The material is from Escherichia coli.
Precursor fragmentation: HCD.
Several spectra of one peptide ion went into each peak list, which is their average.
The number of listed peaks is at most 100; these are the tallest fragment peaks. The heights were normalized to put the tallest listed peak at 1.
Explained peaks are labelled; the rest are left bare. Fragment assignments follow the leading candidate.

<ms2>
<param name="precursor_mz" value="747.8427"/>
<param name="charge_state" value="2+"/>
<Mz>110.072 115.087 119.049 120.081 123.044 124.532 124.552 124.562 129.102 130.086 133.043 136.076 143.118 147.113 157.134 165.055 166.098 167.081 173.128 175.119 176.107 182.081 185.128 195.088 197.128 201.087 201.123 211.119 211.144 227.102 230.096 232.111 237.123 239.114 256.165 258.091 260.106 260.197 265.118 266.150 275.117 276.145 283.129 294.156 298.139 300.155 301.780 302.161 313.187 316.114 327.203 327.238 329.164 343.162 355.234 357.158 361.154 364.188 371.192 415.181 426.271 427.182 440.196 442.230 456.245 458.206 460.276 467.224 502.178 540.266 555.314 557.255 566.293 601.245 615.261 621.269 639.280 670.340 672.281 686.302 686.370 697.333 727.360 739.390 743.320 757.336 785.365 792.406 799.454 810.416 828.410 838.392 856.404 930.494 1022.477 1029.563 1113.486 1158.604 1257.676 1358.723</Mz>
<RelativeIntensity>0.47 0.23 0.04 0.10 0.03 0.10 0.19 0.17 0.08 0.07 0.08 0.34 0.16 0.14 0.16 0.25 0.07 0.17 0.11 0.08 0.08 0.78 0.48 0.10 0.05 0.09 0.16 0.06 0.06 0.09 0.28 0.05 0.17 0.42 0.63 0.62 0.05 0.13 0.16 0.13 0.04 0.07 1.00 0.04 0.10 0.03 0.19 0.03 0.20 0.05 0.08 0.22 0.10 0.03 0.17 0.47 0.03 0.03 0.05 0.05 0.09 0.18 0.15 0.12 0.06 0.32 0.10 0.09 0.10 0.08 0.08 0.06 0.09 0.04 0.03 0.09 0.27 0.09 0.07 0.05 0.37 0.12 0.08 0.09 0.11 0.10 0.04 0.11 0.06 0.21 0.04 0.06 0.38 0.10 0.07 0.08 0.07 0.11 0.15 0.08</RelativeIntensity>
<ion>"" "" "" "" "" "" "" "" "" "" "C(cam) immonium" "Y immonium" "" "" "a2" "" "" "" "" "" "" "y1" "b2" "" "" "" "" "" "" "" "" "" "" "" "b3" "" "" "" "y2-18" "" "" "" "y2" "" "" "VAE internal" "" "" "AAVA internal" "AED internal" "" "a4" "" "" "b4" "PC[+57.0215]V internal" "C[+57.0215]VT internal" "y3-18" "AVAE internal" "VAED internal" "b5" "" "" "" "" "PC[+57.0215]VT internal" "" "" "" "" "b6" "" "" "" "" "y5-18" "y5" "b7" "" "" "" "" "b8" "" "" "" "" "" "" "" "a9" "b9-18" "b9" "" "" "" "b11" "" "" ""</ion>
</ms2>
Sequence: IAAVAEDGEPC[+57.0215]VTY [confident]
Mods: carbamidomethylation on C11
Elemental formula: C64H99N15O24S
Theoretical neutral mass: 1493.6708 Da
Share of listed intensity explained: 43%
Cleavages seen: 11 of 13
Protein match: 6-phosphogluconate dehydrogenase, decarboxylating (gnd, P00350)